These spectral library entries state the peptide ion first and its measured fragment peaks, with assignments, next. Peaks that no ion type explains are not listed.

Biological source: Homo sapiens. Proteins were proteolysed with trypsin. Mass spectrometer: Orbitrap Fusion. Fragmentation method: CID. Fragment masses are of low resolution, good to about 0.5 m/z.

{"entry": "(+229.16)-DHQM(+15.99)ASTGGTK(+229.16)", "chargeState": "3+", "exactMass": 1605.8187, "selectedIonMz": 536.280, "mz": [345.21,376.25,379.33,414.85,449.37,458.35,477.43,478.23,482.22,508.85,530.25,591.41,616.53,692.47,693.39,779.49,780.55,850.48,915.53], "intensity": [4,27,37,81,32,52,16,6,22,48,100,71,16,44,10,19,6,10,7], "annotation": ["b1+","y1+","b4++","b5++","b6-H2O++","b6++","y2+","y2+ 13C","b2+","b7++","prec-H2O+++","y4+","b10++","y5+","y5+ 13C","y6+","y6+ 13C","y7+","b6+"]}
ID confidence: secure

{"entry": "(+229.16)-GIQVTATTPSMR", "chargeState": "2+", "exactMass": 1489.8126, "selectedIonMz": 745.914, "mz": [287.19,372.28,376.22,400.33,473.23,490.24,500.39,528.36,529.35,591.32,599.48,627.47,628.46,675.44,692.44,693.40,728.45,729.42,736.87,763.38,764.47,781.52,799.55,800.60,864.43,865.48,882.57,900.54,963.54,964.57,983.57,1001.62,1002.64,1073.61,1074.57,1091.56,1092.59,1185.68,1204.61,1288.78,1316.70], "intensity": [32,44,14,55,49,46,15,100,13,21,26,61,12,11,33,16,57,31,98,32,11,13,38,13,95,24,14,51,62,21,52,64,18,13,13,79,21,14,18,12,24], "annotation": ["b1+","a2+","y3-NH3+","b2+","y4-NH3+ or y9-H2O++","y4+","a3+","b3+","b3+ 13C","y5+","a4+","b4+","b4+ 13C","y6-NH3+","y6+","y6+ 13C","b5+","b5+ 13C","prec-H2O++","y7+","y7+ 13C","b6-H2O+","b6+","b6+ 13C","y8+","y8+ 13C","b7-H2O+","b7+","y9+","y9+ 13C","b8-H2O+","b8+","b8+ 13C","y10-H2O+","y10-NH3+","y10+","y10+ 13C","b10+","y11+","a11+","b11+"]}
ID confidence: secure

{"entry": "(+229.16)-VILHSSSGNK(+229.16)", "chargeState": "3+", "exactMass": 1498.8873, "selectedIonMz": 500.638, "mz": [346.87,376.41,377.51,390.37,404.78,424.90,468.48,473.23,494.89,547.32,548.44,555.42,634.41,635.35,692.53,693.54,721.46,722.55,808.49,809.45], "intensity": [16,11,2,21,5,20,10,9,100,12,4,11,15,4,7,3,11,3,7,3], "annotation": ["b4++","y1+","y1+ 13C","b5++","y6++","b6-H2O++","b7-H2O++","y7++","prec-H2O+++","y3+","y3+ 13C","b3+","y4+","y4+ 13C","b4+","b4+ 13C","y5+","y5+ 13C","y6+","y6+ 13C"]}
ID confidence: secure